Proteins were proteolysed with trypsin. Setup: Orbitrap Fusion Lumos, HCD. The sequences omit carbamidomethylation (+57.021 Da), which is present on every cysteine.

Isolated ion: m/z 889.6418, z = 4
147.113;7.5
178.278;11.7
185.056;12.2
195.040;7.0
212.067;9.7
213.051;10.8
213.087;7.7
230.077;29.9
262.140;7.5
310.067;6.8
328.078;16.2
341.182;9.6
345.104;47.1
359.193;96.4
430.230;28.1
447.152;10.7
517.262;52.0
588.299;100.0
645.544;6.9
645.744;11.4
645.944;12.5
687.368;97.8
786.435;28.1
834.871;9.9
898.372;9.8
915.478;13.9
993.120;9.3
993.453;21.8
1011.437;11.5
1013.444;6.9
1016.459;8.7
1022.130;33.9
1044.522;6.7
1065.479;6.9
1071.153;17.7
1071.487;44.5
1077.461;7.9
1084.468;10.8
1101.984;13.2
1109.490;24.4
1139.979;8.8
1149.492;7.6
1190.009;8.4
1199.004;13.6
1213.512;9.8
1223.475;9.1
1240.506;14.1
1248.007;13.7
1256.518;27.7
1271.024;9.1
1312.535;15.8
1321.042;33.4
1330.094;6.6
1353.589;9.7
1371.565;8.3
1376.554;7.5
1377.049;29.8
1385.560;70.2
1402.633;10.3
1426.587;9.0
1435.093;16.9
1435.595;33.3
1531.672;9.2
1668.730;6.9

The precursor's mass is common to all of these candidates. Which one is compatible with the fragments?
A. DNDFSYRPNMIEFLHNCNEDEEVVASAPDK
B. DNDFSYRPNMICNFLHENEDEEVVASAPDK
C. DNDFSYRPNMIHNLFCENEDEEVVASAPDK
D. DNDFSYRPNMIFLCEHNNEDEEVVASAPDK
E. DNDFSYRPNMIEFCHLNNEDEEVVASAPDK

B. How many b and y ions match? 27 for A, 30 for B, 28 for C, 27 for D and 27 for E.

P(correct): 99%
Fragment annotation: 147.113 = y1 | 212.067 = b2-H2O | 213.051 = b2-NH3 | 213.087 = int. PD | 230.077 = b2 | 262.140 = y2 | 328.078 = b3-NH3 | 341.182 = y3-H2O | 345.104 = b3 | 359.193 = y3 | 430.230 = y4 | 517.262 = y5 | 588.299 = y6 | 687.368 = y7 | 786.435 = y8 | 834.871 = y15^2 | 898.372 = b7 | 915.478 = y9 | 993.120 = y25^3 | 993.453 = y25^3 13C | 1022.130 = y26^3 | 1044.522 = y10 | 1071.153 = y27^3 | 1071.487 = y27^3 13C | 1077.461 = b17^2 | 1101.984 = y19^2 | 1109.490 = y28^3 | 1190.009 = b19-H2O^2 | 1199.004 = b19^2 | 1223.475 = b10-NH3 | 1240.506 = b10 | 1248.007 = b20-NH3^2 | 1256.518 = b20^2 | 1312.535 = b21-NH3^2 | 1321.042 = b21^2 | 1353.589 = b11 | 1376.554 = b22-H2O^2 | 1377.049 = b22-NH3^2 | 1385.560 = b22^2 | 1402.633 = y13 | 1426.587 = b23-NH3^2 | 1435.093 = b23^2 | 1435.595 = b23^2 13C | 1531.672 = y14 | 1668.730 = y15